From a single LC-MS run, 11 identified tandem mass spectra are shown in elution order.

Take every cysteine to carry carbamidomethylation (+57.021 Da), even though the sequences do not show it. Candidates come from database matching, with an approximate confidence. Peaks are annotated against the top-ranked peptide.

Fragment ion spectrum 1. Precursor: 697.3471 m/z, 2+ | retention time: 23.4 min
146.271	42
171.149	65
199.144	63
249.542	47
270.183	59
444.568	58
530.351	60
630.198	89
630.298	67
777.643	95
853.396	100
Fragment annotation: 171.149 = a2+, 199.144 = b2+, 270.183 = b3+, 853.396 = y6+
Putative IDs:
* VVAEAAHYTNYR (90%)
Explained intensity: 38%

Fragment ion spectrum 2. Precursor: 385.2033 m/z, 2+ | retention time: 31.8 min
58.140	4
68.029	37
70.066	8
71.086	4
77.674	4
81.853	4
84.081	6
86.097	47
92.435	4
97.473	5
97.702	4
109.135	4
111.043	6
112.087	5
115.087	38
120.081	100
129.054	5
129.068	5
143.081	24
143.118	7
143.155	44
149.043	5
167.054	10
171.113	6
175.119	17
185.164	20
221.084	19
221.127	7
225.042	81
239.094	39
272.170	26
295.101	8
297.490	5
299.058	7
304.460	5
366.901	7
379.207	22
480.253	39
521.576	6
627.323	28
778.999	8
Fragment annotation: 112.087 = imm. R-NH3, 115.087 = a2+, 120.081 = imm. F, 143.081 = b2+, 175.119 = y1+, 379.207 = y3+, 480.253 = y4+, 627.323 = y5+
Putative IDs:
* AAFTGFR (95%)
Explained intensity: 37%

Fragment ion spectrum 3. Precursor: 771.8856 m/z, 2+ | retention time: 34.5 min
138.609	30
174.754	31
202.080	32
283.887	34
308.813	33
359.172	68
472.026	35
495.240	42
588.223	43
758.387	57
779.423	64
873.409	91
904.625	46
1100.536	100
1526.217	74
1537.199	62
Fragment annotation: 202.080 = b2+, 758.387 = y6+, 873.409 = y7+, 1100.536 = y9+
Putative IDs:
* NSLQNLDNNQLNR (90%)
Explained intensity: 33%

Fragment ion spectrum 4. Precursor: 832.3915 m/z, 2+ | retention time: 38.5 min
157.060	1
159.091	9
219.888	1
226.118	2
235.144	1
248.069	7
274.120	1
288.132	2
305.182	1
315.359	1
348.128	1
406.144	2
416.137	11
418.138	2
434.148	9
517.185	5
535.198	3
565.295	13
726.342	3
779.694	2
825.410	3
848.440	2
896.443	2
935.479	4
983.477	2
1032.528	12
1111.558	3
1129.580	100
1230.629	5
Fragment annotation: 159.091 = imm. W, 248.069 = b2+, 274.120 = SW internal, 288.132 = WT internal, 305.182 = y3+, 416.137 = b3-H2O+, 434.148 = b3+, 517.185 = b4-H2O+, 535.198 = b4+, 565.295 = y13++, 848.440 = y10+, 935.479 = y11+, 1032.528 = y12+, 1129.580 = y13+, 1230.629 = y14+
Putative IDs:
* CSWTPPSGSGATAVASK (90%)
Explained intensity: 88%

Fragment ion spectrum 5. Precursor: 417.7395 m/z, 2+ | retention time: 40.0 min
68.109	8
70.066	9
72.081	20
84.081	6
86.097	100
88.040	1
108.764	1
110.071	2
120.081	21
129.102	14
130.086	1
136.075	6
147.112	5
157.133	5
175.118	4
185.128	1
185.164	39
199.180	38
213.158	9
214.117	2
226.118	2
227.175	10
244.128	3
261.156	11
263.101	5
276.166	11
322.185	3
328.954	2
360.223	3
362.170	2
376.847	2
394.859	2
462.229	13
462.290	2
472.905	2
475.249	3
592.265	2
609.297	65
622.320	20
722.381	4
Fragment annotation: 72.081 = imm. V, 84.081 = imm. K-NH3, 86.097 = imm. L/I, 88.040 = imm. D, 120.081 = imm. F, 129.102 = y1-H2O+, 130.086 = y1-NH3+, 147.112 = y1+, 185.164 = a2+, 213.158 = b2+, 214.117 = VN internal, 244.128 = y2-NH3+, 261.156 = y2+, 263.101 = FD internal, 360.223 = b3+, 362.170 = VFD internal, 475.249 = b4+, 622.320 = y5+
Putative IDs:
* LVFDVNK (98%)
Explained intensity: 57%; Protein match: Triosephosphate isomerase (GSPATT00035829001, A0C7D2)

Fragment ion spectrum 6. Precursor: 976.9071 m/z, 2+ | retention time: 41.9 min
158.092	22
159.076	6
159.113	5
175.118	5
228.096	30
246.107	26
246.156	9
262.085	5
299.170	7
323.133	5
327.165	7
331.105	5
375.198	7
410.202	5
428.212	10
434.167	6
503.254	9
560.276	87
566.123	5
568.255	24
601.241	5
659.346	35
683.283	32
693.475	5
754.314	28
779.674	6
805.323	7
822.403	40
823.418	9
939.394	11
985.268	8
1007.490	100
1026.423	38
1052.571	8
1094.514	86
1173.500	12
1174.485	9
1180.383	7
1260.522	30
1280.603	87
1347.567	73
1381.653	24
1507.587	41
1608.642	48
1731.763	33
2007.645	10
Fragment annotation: 159.076 = b2+, 228.096 = b3-H2O+, 246.107 = b3+, 327.165 = b4-H2O+, 428.212 = b5-H2O+, 568.255 = y4+, 683.283 = y5+, 754.314 = y6+, 939.394 = y8+, 1026.423 = y9+, 1173.500 = y10+, 1260.522 = y11+, 1347.567 = y12+, 1507.587 = y13+, 1608.642 = y14+
Putative IDs:
* TGSVTCSSFSNAADCNFK (99%)
Explained intensity: 39%

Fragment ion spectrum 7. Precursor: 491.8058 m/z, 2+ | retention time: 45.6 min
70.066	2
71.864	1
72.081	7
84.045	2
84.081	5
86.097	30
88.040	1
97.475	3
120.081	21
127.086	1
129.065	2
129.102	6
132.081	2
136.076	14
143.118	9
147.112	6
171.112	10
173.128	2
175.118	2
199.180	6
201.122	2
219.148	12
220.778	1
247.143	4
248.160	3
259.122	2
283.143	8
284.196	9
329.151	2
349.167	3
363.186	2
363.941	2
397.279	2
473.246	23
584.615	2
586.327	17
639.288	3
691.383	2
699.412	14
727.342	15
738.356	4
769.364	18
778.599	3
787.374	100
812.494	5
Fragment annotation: 70.066 = imm. P, 72.081 = imm. V, 86.097 = imm. L/I, 143.118 = a2+, 171.112 = b2+, 175.118 = y1+, 284.196 = b3+, 397.279 = b4+, 473.246 = y5+, 586.327 = y6+, 699.412 = y7+, 812.494 = y8+
Putative IDs:
* AVILLGGPSR (99%)
Explained intensity: 34%

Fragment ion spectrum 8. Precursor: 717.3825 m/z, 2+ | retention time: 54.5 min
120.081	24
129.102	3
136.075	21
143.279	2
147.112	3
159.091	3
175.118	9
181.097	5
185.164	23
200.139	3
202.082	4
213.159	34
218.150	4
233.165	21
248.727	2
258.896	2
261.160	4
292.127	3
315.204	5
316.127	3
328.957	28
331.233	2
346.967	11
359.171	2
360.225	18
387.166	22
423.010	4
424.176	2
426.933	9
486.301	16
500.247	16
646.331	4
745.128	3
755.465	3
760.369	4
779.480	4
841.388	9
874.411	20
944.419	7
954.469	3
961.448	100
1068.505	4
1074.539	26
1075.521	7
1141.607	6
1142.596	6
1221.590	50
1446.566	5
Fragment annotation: 120.081 = imm. F, 175.118 = y1+, 185.164 = a2+, 202.082 = SN internal, 213.159 = b2+, 233.165 = FI-CO internal, 261.160 = FI internal, 360.225 = b3+, 486.301 = y4+, 646.331 = y5+, 760.369 = y6+, 874.411 = y7+, 944.419 = y8-NH3+, 961.448 = y8+, 1074.539 = y9+, 1221.590 = y10+
Putative IDs:
* LVFISNNCPTIR (99%)
Explained intensity: 64%

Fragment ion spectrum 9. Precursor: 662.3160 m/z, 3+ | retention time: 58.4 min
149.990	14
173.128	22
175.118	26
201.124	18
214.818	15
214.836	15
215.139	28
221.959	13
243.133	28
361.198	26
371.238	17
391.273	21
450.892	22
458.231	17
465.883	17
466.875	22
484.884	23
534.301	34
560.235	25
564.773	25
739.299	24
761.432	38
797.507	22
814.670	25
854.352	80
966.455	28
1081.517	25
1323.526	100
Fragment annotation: 175.118 = y1+, 371.238 = y3+, 534.301 = y4+, 739.299 = b6+, 761.432 = y6+
Putative IDs:
* AVM[+15.9949]EYEEQEVVQYVPR (90%)
Explained intensity: 18%

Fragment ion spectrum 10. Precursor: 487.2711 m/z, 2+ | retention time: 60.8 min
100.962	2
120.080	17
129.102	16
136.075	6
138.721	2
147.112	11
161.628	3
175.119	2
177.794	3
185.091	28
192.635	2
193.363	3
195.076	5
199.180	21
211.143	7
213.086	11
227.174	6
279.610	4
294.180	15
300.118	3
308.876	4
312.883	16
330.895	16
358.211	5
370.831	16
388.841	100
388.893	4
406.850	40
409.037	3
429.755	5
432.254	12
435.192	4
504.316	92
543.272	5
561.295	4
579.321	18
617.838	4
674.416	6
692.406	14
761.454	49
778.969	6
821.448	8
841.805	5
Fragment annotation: 120.080 = imm. F, 129.102 = y1-H2O+, 147.112 = y1+, 185.091 = a2+, 195.076 = b2-H2O+, 211.143 = IP internal, 213.086 = b2+, 294.180 = y2+, 300.118 = b3+, 358.211 = PLF internal, 429.755 = y8++, 504.316 = y4+, 674.416 = y6+, 761.454 = y7+
Putative IDs:
* DPSGIPLFK (99%)
Explained intensity: 45%; Protein match: RAP domain-containing protein (GSPATT00013473001, A0D4Q9)
Likely also present: LIIGDKEIFGISR/3 at m/z 487.62, with 175.119 = y1+, 227.174 = b2+, 432.254 = y4+, 579.321 = y5+, 692.406 = y6+, 821.448 = y7+

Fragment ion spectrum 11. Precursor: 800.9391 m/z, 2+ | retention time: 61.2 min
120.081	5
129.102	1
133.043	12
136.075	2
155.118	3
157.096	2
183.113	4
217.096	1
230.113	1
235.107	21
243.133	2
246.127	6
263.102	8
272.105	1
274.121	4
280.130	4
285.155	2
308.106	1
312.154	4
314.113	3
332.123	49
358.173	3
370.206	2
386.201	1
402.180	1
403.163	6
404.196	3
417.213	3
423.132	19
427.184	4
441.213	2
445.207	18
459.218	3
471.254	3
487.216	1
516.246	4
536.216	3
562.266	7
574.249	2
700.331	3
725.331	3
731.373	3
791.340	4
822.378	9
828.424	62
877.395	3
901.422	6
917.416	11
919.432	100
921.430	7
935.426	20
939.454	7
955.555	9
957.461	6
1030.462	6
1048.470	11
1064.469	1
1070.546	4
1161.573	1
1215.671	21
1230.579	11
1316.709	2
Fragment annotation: 129.102 = a2+, 136.075 = imm. Y, 157.096 = b2+, 285.155 = b3+, 386.201 = b4+, 955.555 = y9+, 1215.671 = y11+, 1316.709 = y12+
Putative IDs:
* GVQTPYPGVDVVTIR (90%)
Explained intensity: 7%; Protein match: Isopropylmalate dehydrogenase-like domain-containing protein (GSPATT00025896001, A0EE35)

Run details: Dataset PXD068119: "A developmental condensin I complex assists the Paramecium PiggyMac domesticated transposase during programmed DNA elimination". The sample analysed here came from Paramecium tetraurelia. The study asks how the Paramecium PiggyMac (Pgm) domesticated transposase and its PgmL partners are targeted during programmed DNA elimination. Proximity labelling proteomes of Pgm and PgmL4a revealed condensin I subunits, and immunoprecipitations of a developmental condensin tested its physical links to the cleavage machinery. The peptides result from digestion with trypsin. The instrument was timsTOF Pro 2.